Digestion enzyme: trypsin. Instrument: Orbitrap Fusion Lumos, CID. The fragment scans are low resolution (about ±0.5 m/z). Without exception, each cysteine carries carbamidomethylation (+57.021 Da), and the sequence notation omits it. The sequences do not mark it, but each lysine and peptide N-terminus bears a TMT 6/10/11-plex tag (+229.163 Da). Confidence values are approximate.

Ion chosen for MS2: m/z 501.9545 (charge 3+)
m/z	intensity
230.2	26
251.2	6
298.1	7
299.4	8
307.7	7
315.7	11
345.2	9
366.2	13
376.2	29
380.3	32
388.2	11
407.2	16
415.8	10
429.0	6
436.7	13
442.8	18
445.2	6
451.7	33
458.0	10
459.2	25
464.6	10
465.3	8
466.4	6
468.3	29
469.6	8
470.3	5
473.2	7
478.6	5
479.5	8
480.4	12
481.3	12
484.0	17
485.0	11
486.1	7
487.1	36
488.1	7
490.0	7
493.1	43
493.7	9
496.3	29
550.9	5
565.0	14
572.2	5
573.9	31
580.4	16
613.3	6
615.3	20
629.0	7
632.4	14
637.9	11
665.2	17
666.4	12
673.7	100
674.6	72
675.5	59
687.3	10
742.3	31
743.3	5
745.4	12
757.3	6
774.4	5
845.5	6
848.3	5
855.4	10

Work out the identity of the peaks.
y1 +K (376.2), y3 +QQ (632.4), y4 +L (745.4), y7^2+ +REE (580.4), b1 +D (345.2), b2^2+ +R (251.2), b3^2+ +E (315.7), b4^2+ +E (380.3), b5^2+ +L (436.7), b7^2+ +QQ (565.0), y3-NH3 (615.3), b3-NH3 (613.3), p-H2O^3+ (496.3)

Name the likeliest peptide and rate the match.
DREELQQK 0.99

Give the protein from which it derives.
A-kinase anchor protein 13 (Akap13, E9Q394), residues 2600 to 2607.

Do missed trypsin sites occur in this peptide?
The missed-cleavage count is 1, with no cut after R2.

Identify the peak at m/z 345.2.
Peak at m/z 345.2, assigned b1: the first residue (D), charge 1+.